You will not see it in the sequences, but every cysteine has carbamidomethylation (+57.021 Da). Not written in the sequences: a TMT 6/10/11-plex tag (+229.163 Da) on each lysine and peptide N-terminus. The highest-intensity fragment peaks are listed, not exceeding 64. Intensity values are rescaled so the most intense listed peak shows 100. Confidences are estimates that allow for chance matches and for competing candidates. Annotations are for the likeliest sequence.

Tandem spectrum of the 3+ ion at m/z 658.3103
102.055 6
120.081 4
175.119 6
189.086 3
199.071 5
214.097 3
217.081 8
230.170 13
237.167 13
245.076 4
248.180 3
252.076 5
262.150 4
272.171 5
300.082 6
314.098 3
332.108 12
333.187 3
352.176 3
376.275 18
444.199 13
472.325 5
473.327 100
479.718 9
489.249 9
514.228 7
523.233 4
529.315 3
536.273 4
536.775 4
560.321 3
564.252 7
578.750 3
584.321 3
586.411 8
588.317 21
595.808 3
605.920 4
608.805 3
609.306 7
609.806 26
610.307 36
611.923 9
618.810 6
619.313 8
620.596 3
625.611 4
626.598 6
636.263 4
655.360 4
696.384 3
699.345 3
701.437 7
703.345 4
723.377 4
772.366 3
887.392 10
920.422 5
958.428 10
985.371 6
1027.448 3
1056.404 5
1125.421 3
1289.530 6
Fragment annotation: 376.275 [y1] | 473.327 [y2] | 237.167 [y2^2] | 586.411 [y3] | 701.437 [y4] | 489.249 [b3] | 588.317 [b4] | 703.345 [b5] | 985.371 [b7] | 1056.404 [b8] | 772.366 [b6-98] | 887.392 [b7-98] | 958.428 [b8-98] | 1125.421 [b9-18] | 1289.530 [b11-98] | 560.321 [a4] | 189.086 [internal-SE-28] | 199.071 [internal-SE-18] | 217.081 [internal-SE] | 245.076 [internal-ED] | 314.098 [internal-SED-18] | 332.108 [internal-SED] | 102.055 [imm(E)] | 230.170 [whole tag]
Proposed sequence: DGSVDS[Phospho]DASEDLPK
How sure: 99%
Competing matches: none close
PTMs: phosphorylation on S6
Elemental formula: C73[13C]8H132N17[15N]2O35P
Monoisotopic mass: 1971.9080 Da
Share of listed intensity explained: 53%
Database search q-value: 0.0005
Protein: Calmodulin-regulated spectrin-associated protein 3 isoform X1 (camsap3, A0A8M9Q5K1)
Location: 588-601
Taxon: Danio rerio
Precursor neutral mass: 1971.909 Da
Residues the ladder does not order: D1-S3, S6-D7, S9-E10

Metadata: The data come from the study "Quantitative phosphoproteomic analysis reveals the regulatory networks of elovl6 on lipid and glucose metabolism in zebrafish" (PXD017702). The analysed material came from Danio rerio. Sample details: material: liver; extract: IMAC phosphopeptide enrichment; tmt mix: wild type and elovl6 knockout livers. Proteolytic enzyme: trypsin. Mass spectrometer Q Exactive Plus, fragmentation HCD.